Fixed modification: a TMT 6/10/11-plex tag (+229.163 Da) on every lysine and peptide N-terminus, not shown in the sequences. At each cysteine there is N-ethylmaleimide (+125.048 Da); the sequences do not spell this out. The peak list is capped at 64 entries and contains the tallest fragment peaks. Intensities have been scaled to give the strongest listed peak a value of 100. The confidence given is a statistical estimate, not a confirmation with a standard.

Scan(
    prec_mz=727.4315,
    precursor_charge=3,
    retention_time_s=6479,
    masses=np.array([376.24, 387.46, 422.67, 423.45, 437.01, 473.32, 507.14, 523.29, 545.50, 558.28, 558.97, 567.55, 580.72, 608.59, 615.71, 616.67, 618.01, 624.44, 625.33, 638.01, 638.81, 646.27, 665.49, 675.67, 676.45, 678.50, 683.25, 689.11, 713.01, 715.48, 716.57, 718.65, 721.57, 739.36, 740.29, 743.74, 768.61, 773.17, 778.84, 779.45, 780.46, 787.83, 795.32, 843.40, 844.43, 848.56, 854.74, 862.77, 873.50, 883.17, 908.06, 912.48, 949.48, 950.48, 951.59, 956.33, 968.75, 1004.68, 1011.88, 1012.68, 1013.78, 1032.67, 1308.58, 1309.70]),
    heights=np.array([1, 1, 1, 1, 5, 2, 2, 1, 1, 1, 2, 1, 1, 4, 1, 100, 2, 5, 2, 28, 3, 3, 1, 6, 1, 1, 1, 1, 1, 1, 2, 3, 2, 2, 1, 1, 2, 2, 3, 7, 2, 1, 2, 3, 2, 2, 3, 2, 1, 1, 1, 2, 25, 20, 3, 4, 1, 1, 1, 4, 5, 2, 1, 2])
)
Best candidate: WKVPFDPLDTFK
P(correct): 99%
Modified residues: only the fixed ones
Monoisotopic mass: 2179.2650 Da
Error: +3.5 ppm
Explained intensity: 49%
Cleavages seen: 5 of 11
Source protein: Serine protease inhibitor A3N (Serpina3n, Q91WP6)
Protein positions: 215-226
Species: Mus musculus
Measured neutral mass: 2179.273 Da
Order taken from the database: W1-V3, P4-F5, P7-L8, T10-K12
Fragment assignments: 616.67 = b6++, 949.48 = y6, 437.01 = b3++, 624.44 = y3, 778.84 = b9++, 558.97 = b5++, 625.33 = y3 13C, 739.36 = y4, 740.29 = y4 13C

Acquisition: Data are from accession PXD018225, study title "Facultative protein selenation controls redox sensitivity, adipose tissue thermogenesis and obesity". The origin of the sample is Mus musculus. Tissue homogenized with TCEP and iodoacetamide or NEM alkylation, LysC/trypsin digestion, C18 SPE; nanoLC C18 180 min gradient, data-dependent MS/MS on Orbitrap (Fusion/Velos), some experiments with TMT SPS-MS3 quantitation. Proteolysis: trypsin. Spectra were acquired by CID fragmentation; the instrument was LTQ Orbitrap Velos. The fragment scans are low resolution (about ±0.5 m/z).